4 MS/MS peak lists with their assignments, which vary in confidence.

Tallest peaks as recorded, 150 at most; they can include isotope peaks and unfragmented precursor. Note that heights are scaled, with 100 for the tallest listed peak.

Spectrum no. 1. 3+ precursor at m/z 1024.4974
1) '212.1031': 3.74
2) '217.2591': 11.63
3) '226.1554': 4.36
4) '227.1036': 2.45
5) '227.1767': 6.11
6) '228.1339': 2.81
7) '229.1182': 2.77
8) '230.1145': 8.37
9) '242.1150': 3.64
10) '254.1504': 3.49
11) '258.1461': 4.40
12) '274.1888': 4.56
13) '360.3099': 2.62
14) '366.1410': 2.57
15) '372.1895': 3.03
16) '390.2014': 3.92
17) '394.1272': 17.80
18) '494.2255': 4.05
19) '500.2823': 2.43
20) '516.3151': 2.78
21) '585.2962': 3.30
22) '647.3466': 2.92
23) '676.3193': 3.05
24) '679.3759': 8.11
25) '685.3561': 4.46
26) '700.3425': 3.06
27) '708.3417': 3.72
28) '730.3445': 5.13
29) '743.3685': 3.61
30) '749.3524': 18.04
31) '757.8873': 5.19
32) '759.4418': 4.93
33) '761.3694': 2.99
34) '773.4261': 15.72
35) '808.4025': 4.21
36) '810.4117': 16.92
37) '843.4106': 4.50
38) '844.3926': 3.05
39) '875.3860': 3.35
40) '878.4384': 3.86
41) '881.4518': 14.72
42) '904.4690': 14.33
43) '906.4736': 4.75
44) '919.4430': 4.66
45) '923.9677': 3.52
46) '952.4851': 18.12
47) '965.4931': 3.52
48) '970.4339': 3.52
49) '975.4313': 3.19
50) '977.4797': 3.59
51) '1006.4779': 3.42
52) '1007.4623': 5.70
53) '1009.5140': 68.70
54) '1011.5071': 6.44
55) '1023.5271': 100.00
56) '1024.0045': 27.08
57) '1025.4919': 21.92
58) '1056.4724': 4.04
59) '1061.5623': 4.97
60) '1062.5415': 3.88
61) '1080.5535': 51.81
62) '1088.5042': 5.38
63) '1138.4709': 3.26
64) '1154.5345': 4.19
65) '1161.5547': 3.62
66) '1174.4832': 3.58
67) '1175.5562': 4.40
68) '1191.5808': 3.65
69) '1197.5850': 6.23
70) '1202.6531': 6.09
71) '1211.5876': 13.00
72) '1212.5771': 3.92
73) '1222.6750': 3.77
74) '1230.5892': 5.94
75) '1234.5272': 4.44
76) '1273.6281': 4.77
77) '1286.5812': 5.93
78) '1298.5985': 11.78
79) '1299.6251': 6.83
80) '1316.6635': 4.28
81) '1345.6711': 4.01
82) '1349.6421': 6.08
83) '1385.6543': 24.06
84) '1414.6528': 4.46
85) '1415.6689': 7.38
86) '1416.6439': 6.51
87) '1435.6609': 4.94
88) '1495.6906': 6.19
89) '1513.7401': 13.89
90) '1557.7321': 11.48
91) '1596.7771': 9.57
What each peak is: {"274.19": "y2", "516.32": "y4", "679.38": "y5", "810.41": "y6", "881.45": "y7", "952.49": "y8", "1009.51": "y9", "1080.55": "y10", "1211.59": "y11", "1298.60": "y12", "1385.65": "y13", "1557.73": "y15", "878.44": "y17^2", "975.43": "b9", "1161.55": "b11", "1414.65": "b14", "1513.74": "b15", "843.41": "b17^2", "1062.54": "y10-H2O", "1056.47": "b10-H2O", "1596.78": "b16-H2O", "242.12": "int SGP", "254.15": "int GPV"}
Possible peptides:
  EGQFGYVHGVSGPVVTASSMAGAAMYELVR as its M+1 isotope | secure

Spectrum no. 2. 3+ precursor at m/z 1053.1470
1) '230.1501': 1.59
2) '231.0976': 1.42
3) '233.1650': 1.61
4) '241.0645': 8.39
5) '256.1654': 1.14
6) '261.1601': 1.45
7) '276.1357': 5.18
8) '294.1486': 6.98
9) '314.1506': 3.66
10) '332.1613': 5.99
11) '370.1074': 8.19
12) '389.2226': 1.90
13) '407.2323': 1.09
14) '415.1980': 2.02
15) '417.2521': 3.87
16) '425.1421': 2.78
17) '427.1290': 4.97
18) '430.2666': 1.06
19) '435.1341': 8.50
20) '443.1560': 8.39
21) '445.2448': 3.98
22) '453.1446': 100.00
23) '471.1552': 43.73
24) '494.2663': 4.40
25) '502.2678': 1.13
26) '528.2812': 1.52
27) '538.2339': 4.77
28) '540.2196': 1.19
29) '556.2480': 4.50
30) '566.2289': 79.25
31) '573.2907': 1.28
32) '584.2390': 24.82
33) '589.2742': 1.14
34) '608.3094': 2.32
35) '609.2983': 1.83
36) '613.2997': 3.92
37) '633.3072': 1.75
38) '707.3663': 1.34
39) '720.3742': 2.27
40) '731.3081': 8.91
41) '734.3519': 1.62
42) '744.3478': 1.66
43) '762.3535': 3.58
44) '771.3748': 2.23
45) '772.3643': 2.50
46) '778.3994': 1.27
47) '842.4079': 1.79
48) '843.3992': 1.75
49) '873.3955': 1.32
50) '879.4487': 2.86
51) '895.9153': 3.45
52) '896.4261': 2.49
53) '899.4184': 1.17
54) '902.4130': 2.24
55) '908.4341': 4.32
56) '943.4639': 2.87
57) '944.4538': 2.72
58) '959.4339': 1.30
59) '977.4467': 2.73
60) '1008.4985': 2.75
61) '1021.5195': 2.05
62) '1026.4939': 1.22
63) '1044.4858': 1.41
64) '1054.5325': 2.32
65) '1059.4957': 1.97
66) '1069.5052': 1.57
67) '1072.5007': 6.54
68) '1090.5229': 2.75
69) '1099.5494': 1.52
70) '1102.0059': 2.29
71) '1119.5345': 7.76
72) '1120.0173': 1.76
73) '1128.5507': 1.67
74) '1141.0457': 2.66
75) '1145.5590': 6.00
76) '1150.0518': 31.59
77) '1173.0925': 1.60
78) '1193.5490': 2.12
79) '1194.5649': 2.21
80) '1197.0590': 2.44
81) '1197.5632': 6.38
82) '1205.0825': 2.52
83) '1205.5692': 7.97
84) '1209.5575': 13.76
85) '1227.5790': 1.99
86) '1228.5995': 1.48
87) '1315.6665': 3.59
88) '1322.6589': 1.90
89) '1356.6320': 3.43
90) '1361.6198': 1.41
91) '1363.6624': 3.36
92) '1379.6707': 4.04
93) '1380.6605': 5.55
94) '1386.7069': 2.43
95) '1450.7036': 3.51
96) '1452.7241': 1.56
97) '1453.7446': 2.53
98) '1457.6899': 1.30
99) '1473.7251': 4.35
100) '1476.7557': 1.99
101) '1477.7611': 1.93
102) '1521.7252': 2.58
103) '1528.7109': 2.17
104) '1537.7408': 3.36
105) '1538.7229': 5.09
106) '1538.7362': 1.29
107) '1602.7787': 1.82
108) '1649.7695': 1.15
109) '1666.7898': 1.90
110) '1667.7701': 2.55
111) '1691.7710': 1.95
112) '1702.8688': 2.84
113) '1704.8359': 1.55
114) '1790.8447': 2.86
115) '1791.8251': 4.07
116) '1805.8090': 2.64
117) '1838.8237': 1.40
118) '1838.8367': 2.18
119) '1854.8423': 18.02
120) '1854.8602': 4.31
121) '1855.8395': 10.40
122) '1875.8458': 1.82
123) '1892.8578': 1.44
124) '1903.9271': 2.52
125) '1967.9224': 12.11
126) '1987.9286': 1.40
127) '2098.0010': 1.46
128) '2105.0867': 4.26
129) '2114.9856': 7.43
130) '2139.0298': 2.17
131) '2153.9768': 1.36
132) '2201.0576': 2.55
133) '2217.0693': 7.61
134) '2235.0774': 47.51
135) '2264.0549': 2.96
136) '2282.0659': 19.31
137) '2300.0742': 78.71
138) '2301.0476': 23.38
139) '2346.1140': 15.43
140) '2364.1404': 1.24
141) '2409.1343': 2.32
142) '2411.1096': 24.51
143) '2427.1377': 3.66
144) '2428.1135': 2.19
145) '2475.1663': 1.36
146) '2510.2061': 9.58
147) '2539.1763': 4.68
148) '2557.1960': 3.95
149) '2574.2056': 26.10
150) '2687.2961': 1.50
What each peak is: {"294.15": "y2", "407.23": "y3", "494.27": "y4", "608.31": "y5", "771.37": "y6", "842.41": "y7", "943.46": "y8", "1072.50": "y9", "1209.56": "y10", "1379.67": "y12", "1450.70": "y13", "1537.74": "y14", "1666.79": "y15", "899.42": "y16^2", "1854.84": "y17", "1967.92": "y18", "2114.99": "y19", "1150.05": "y21^2", "2427.14": "y22", "2574.21": "y23", "2687.30": "y24", "241.06": "b2", "370.11": "b3", "471.16": "b4", "584.24": "b5", "731.31": "b6", "230.15": "y2-CH4SO", "389.22": "y3-H2O", "430.27": "y4-CH4SO", "1008.50": "y9-CH4SO", "1145.56": "y10-CH4SO", "1315.67": "y12-CH4SO", "1386.71": "y13-CH4SO", "1602.78": "y15-CH4SO", "1790.84": "y17-CH4SO", "1903.93": "y18-CH4SO", "2235.08": "y21-CH4SO", "2282.07": "y21-NH3", "1141.05": "y21-H2O^2", "2409.13": "y22-H2O", "1205.57": "y22-NH3^2", "2510.21": "y23-CH4SO", "2557.20": "y23-NH3", "453.14": "b4-H2O", "566.23": "b5-H2O", "556.25": "a5", "231.10": "int ET", "233.17": "int LF-CO", "261.16": "int LF", "276.14": "int FQ", "314.15": "int PSF-H2O", "332.16": "int PSF", "445.24": "int PSFI", "502.27": "int PSFIG", "633.31": "int PSFIGM", "1538.74": "y14 M+1", "1855.84": "y17 M+1"}
Possible peptides:
  C(pyrocam)PETLFQPSFIGMESAGIHETAYNSIM(ox)K | favoured

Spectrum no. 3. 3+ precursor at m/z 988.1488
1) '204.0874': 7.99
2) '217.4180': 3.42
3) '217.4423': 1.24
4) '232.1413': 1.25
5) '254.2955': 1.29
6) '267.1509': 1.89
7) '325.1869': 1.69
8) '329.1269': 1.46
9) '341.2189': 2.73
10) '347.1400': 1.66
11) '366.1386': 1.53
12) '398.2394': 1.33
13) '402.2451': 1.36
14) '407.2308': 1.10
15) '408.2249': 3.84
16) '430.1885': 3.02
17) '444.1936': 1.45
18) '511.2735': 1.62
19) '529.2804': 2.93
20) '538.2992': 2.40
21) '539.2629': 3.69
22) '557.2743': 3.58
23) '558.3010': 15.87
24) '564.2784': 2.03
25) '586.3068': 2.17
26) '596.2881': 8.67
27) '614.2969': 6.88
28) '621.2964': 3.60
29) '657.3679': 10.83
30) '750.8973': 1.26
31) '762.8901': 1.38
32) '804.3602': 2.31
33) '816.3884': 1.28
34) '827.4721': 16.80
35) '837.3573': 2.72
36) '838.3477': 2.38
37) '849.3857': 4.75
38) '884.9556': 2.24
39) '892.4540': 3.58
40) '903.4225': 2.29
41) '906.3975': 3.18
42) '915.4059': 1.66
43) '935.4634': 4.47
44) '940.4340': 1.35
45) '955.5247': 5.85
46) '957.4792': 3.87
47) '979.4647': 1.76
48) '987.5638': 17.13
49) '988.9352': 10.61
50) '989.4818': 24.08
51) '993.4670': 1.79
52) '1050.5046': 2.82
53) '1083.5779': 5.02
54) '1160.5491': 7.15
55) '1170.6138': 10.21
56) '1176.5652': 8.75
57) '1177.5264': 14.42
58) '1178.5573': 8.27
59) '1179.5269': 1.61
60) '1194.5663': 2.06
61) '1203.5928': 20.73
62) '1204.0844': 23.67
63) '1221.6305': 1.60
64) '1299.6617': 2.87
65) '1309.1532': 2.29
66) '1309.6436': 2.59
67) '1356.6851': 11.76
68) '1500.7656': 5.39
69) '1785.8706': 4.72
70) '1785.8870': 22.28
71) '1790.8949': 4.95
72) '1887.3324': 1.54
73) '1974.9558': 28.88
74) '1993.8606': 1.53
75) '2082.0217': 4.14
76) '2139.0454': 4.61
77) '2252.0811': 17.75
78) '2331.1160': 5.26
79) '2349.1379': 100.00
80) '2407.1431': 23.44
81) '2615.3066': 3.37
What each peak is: none made
Possible peptides: unidentified

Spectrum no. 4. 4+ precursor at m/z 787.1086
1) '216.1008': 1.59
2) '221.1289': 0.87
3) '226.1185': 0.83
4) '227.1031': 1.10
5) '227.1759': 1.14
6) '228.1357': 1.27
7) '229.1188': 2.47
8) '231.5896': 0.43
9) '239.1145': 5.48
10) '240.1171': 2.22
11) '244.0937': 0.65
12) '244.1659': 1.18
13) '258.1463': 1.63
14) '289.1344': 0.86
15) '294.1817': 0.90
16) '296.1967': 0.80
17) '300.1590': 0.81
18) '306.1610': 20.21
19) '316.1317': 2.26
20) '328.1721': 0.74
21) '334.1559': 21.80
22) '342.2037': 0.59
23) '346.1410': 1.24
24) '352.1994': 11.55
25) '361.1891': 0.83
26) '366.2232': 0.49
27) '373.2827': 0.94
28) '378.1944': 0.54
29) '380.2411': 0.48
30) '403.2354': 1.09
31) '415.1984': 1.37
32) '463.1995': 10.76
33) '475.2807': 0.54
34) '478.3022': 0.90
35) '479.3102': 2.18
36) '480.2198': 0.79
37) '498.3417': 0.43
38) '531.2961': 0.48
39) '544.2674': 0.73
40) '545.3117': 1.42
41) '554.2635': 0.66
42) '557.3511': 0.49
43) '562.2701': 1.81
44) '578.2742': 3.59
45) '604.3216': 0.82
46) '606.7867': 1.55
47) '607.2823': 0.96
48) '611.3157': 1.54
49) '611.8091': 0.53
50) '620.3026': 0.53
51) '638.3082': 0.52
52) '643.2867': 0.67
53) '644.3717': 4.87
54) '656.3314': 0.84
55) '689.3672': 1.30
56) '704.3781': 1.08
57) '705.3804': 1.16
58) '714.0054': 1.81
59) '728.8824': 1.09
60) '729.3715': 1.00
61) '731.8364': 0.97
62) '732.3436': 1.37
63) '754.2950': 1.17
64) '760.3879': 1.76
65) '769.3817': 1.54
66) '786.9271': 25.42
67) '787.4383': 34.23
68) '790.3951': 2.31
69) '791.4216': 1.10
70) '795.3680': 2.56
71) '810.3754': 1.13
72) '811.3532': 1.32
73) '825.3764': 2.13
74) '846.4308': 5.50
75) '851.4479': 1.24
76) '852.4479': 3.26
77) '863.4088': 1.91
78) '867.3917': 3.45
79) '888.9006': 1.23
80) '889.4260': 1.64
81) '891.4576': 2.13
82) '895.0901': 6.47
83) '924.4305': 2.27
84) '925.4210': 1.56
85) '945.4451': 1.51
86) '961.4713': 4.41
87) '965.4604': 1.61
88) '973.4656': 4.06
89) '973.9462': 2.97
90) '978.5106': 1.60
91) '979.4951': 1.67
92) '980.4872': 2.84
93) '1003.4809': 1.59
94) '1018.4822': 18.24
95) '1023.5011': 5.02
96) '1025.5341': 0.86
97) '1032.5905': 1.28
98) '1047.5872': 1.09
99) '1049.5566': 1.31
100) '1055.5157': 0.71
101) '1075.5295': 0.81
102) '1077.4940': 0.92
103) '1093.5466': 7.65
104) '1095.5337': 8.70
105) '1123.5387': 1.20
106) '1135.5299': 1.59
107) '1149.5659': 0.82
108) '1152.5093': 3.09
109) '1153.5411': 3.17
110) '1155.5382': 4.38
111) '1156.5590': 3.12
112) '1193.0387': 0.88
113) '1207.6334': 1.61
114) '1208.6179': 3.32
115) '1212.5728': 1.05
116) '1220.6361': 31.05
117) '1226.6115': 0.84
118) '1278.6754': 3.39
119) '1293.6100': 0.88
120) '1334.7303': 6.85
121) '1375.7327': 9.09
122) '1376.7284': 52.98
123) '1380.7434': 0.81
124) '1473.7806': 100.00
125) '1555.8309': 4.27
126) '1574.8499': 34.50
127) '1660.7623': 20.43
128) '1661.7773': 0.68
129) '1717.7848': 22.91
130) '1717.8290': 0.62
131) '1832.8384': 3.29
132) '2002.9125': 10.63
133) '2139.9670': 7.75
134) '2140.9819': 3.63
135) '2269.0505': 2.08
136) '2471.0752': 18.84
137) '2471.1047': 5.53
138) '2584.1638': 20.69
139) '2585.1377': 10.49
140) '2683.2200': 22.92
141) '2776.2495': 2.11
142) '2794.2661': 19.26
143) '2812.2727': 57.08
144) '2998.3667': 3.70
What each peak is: {"403.24": "y3", "531.30": "y4", "644.37": "y5", "846.43": "y7", "961.47": "y8", "1018.48": "y9", "1155.54": "y10", "578.27": "y10^2", "731.84": "y13^2", "1660.76": "y15", "554.26": "y15^3", "973.47": "y18^2", "2139.97": "y19", "714.01": "y19^3", "2269.05": "y20", "795.37": "y21^3", "2471.08": "y22", "2584.16": "y23", "2683.22": "y24", "895.09": "y24^3", "2812.27": "y25", "2998.37": "y26", "334.16": "b2", "463.20": "b3", "562.27": "b4", "415.20": "y7-NH3^2", "2794.27": "y25-H2O", "544.27": "b4-H2O", "306.16": "a2", "229.12": "int EV", "316.13": "int WE", "342.20": "int EVI", "480.22": "int H(cam)GID", "643.29": "int PTGSYH", "732.34": "y13^2 M+1", "1661.78": "y15 M+1", "2140.98": "y19 M+1"}
Possible peptides:
  FWEVISDEH(cam)GIDPTGSYHGDSDLQLDR | outside chance
  FWEVISDEHGIDPTGSYH(cam)GDSDLQLDR | outside chance
  FWEVISDEHGID(cam)PTGSYHGDSDLQLDR | outside chance

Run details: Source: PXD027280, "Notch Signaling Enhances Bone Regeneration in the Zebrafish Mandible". Sampled organism(s): Danio rerio. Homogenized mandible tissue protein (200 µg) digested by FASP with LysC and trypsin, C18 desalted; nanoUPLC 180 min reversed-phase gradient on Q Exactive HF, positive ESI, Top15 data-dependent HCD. Proteins were proteolysed with trypsin. Instrument used: Q Exactive HF. Peaks come from MaxQuant's processed lists, in which most multiply charged fragments are given as 1+.